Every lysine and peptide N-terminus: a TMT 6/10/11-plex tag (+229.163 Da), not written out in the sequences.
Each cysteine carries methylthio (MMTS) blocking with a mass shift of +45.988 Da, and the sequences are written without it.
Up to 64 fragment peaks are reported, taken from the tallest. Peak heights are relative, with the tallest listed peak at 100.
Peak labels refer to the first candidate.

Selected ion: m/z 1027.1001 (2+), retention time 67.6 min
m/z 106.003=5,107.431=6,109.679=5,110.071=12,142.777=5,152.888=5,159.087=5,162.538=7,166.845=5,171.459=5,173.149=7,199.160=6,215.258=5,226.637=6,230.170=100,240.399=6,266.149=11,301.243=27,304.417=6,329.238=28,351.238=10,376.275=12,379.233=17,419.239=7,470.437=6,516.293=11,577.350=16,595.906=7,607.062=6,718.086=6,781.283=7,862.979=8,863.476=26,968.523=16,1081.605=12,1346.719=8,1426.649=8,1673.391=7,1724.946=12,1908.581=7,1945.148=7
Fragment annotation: {"376.275": "y1", "577.350": "y3", "968.523": "y6", "1081.605": "y7", "1346.719": "y9", "1724.946": "y13", "862.979": "y13^2", "329.238": "b1", "301.243": "a1", "266.149": "internal-PPA", "379.233": "internal-PPAI", "419.239": "internal-PAIH", "516.293": "internal-PPAIH", "110.071": "H immonium", "230.170": "cleaved tag"}
Top hit: VPPAIHQLYLDSNK, probability 90%
Mods: only the fixed ones
Theoretical neutral mass: 2052.1774 Da
Precursor mass error: +4.0 ppm
Explained intensity: 62%
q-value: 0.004
From protein: Proline and arginine rich end leucine rich repeat protein (PRELP, G1SXR1)
Protein's organism: Oryctolagus cuniculus
Residues whose order the peaks leave open: P2-I5, H6-Q7, Y9-D11, S12-N13

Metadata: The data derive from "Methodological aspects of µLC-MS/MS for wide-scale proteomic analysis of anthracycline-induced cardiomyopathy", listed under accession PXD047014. The origin of the sample is Oryctolagus cuniculus. Experimental condition: strain: New Zealand White; material: left ventricular myocardium; tmt channels: daunorubicin-treated and saline control, 3 animals each. The peptides result from digestion with trypsin. Mass spectrometer Q Exactive, fragmentation HCD.